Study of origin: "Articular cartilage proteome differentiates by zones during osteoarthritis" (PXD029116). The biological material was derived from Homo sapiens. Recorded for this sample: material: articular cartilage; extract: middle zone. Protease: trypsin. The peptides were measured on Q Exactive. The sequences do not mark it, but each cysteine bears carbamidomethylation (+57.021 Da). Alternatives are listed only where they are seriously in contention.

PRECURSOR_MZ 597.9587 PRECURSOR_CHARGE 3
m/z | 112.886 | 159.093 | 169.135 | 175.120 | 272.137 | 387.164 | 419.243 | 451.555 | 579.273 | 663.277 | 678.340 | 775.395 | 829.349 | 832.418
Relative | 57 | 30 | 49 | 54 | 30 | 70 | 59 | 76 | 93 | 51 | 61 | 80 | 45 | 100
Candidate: DRDFEPSLGPVCPFR (0.99)
Modifications: only the fixed ones
Elemental formula: C79H118N22O24S
Bonds covered: 9 of 14
Protein: Decorin (DCN, P07585)
Protein positions: 43-57
Protein's organism: Homo sapiens
Neutral mass: 1790.854 Da
Peptide ends: one end was not made by the enzyme
Stretches of unproven order: D1-R2, F4-E5, P6-L8, P13-F14
Fragment matches: 175.120 y1, 272.137 b2, 387.164 b3, 419.243 y3, 579.273 y4, 663.277 b5, 678.340 y5, 775.395 y6, 829.349 b7-H2O, 832.418 y7